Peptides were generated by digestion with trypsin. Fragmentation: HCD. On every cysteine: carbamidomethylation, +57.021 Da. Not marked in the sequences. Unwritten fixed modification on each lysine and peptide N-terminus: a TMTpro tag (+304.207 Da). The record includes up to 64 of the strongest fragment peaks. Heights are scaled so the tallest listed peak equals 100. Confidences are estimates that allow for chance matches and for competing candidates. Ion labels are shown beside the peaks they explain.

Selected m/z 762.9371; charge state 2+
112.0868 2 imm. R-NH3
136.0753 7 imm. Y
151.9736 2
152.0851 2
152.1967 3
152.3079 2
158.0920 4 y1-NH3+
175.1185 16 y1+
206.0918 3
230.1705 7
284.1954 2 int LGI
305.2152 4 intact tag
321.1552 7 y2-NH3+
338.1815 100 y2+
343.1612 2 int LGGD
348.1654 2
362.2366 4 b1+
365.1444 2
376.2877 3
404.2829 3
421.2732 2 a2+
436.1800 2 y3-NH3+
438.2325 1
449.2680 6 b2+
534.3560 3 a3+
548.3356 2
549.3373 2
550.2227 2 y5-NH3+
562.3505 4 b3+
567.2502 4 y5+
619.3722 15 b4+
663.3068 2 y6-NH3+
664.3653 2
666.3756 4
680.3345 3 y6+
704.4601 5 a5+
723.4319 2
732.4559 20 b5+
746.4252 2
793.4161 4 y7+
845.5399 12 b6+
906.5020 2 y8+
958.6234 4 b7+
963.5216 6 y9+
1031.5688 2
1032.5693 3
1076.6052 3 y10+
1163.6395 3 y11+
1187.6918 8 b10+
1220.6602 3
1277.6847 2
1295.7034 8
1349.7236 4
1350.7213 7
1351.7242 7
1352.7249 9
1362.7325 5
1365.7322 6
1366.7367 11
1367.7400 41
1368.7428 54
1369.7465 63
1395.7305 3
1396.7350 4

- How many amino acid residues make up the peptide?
  It contains 12 residues.

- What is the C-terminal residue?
  Arginine, R.

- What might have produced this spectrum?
  GSLGILLGGDYR
Confidence in the match: secure